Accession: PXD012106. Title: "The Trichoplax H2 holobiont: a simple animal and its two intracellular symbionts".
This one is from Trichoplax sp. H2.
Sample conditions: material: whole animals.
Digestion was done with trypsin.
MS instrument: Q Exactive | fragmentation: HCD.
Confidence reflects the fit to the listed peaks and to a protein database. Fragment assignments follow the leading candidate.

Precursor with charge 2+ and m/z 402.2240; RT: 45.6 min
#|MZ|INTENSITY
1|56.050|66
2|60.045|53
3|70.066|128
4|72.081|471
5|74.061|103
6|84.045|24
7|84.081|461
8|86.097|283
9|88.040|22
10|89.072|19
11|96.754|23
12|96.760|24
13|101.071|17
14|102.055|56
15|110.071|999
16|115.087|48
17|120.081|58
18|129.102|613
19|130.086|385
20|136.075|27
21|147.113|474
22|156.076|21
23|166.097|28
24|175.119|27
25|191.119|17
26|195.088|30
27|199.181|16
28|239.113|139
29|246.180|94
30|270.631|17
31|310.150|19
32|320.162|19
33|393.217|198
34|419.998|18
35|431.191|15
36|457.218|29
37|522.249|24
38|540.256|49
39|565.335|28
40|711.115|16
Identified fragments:
110.071	immonium H
129.102	y1-H2O
147.113	y1
72.081	immonium V
84.081	immonium K-NH3
130.086	y1-NH3
393.217	prec-H2O++
239.113	b2
74.061	immonium T
246.180	y2
120.081	immonium F
540.256	b5-H2O
457.218	b4
565.335	y5
320.162	b6-H2O++
310.150	b3
270.631	b5-H2O++
Peptide call: HTAFTVK
ID confidence: 0.99
Alternative assignments: nothing close
Molecular formula: C37H58N10O10
Theoretical neutral mass: 802.4337 Da
Precursor error: -0.4 ppm
Explained intensity: 81%
Bond coverage: 5 of 6
Source protein: Large ribosomal subunit protein eL28 (TRIADDRAFT_63092, B3RP55)
Measured neutral mass: 802.433 Da
Order not fixed by the main ion series: H1-T2